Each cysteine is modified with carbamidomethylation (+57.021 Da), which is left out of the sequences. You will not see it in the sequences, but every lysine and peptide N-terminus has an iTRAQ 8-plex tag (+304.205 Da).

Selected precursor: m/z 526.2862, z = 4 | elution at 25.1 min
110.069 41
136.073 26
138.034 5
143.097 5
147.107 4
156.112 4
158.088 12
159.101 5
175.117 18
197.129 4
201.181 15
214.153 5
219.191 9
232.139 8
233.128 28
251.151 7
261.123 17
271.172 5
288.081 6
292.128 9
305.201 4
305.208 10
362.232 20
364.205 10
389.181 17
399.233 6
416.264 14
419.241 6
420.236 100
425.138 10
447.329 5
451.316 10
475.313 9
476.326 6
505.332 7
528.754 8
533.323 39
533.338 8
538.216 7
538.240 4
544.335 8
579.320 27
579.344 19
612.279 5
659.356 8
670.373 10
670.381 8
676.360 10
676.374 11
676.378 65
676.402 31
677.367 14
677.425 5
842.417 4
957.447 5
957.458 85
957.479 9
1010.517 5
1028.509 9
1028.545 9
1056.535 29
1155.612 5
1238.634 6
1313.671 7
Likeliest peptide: DIHGN[Deamidated]DVVTGIPYQIR - fairly confident
PTMs: deamidation on N5; Elemental formula: C86[13C]7H148N25[15N]O29; Mass error: +2.2 ppm; Bonds covered: 13 of 15; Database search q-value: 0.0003; Observed mass: 2101.116 Da; Stretches of unproven order: T9-G10, Q14-I15
Peaks accounted for:
imm H 110.069
imm Y 136.073
y1 175.117
int(PY-CO) 233.128
int(IH) 251.151
int(PY) 261.123
y2-NH3 271.172
int(GN[Deamidated]D) 288.081
int(YQ) 292.128
b4++ 364.205
int(PYQ) 389.181
y3-NH3 399.233
y3 416.264
b1 420.236
int(HGN[Deamidated]D) 425.138
a2 505.332
b2 533.323
y4 579.320
y5-NH3 659.356
b3 670.381
y5 676.378
b5 842.417
b6 957.458
b7 1056.535
b8 1155.612
b9-H2O 1238.634
b10 1313.671

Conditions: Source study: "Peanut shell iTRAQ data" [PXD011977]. The origin of the sample is Arachis hypogaea. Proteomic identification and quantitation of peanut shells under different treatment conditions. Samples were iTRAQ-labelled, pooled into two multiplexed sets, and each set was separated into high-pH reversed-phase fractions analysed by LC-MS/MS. Experimental condition: run type: fraction series; material: shell; extract: high-pH reversed-phase peptide fraction; itraq channels: mixed treatment conditions. Proteolytic enzyme: trypsin. The instrument used was TripleTOF 5600.